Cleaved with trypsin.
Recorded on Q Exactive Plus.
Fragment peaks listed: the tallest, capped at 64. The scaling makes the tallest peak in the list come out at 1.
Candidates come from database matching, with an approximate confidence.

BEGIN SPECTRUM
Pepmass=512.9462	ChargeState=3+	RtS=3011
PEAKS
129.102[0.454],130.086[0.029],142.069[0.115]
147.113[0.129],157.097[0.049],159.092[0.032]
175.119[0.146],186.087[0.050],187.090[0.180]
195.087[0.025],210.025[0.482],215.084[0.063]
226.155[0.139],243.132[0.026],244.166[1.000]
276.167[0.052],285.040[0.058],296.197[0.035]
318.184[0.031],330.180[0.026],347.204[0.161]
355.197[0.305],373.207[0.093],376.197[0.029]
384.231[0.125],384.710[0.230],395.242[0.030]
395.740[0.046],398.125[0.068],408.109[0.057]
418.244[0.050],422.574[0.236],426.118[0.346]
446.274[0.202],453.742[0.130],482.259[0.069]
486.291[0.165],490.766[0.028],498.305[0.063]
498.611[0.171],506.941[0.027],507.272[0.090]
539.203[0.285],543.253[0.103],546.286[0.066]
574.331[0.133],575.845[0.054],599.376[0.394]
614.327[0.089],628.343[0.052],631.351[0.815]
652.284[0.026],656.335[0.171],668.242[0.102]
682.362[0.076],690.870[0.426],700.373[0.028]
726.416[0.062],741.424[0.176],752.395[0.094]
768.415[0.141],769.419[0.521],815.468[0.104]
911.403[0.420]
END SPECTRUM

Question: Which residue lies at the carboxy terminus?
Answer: The residue is arginine (R).

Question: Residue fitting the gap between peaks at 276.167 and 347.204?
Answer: Peak-to-peak difference 71.037; matches alanine (A), residue mass 71.037.

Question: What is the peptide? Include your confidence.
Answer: [Carbamyl]-IDDRLIHGQVATR (strong)

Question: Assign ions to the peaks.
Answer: 631.35 is y6 | 769.42 is b6 | 129.10 is a1 | 690.87 is y12++ | 422.57 is y11+++ | 384.71 is y7++ | 446.27 is y4 | 741.42 is a6 | 656.34 is b5 | 347.20 is y3 | 175.12 is y1 | 768.42 is y7 | 574.33 is y5 | 453.74 is b7++ | 384.23 is y10+++ | 543.25 is b4 | 752.40 is b6-NH3 | 507.27 is p-NH3+++ | 614.33 is y6-NH3 | 682.36 is y12-NH3++ | 482.26 is b8++ | 546.29 is b9++ | 498.31 is int. DRLI | 575.85 is y10++ | 628.34 is a5 | 276.17 is y2 | 186.09 is int. GQ | 157.10 is b1 | 376.20 is y7-NH3++ | 506.94 is p-H2O+++ | 330.18 is y3-NH3 | 195.09 is int. HG